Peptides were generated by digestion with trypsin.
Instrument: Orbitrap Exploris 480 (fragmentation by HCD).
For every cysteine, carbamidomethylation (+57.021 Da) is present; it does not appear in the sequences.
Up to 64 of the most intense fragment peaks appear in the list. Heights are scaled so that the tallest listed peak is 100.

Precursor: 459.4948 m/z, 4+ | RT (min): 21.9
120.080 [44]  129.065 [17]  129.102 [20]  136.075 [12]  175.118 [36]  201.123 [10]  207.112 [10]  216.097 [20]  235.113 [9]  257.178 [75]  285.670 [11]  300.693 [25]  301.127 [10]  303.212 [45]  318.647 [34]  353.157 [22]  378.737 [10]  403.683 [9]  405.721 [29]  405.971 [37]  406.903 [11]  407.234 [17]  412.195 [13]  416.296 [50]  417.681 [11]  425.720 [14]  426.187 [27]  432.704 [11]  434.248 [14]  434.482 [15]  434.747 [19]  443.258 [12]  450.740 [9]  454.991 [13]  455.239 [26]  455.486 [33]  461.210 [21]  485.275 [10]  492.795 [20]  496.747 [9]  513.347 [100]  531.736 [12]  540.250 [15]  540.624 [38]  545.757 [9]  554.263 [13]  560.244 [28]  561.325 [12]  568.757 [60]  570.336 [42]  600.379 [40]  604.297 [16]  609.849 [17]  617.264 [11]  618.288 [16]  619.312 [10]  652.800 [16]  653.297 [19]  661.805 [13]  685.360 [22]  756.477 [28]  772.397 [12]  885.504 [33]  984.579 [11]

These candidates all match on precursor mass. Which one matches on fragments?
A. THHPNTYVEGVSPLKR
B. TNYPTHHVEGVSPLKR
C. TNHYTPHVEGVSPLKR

Answer: C (TNHYTPHVEGVSPLKR). Matched ions (b and y): 18 for A, 21 for B and 24 for C.

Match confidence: 99%
Ion assignments: 136.075 Imm-Y, 175.118 y1, 216.097 b2, 257.178 y4^2, 300.693 y5^2, 301.127 internal HY, 303.212 y2, 353.157 b3, 378.737 y7^2, 405.721 y14^4, 405.971 y14^4+i, 406.903 y11^3, 407.234 y11^3+i, 416.296 y3, 417.681 b7-17^2, 426.187 b7^2, 434.747 y8-17^2, 443.258 y8^2, 454.991 prec-18^4, 455.239 prec-17^4, 455.486 prec-17^4+i, 492.795 y9^2, 513.347 y4, 531.736 b9-17^2, 540.250 b9^2, 540.624 y14^3, 560.244 b10-17^2, 561.325 y10^2, 568.757 b10^2, 600.379 y5, 609.849 y11^2, 617.264 b5, 618.288 b11^2, 619.312 internal PHVEGV, 652.800 b12-18^2, 653.297 b12-17^2, 661.805 b12^2, 885.504 y8, 984.579 y9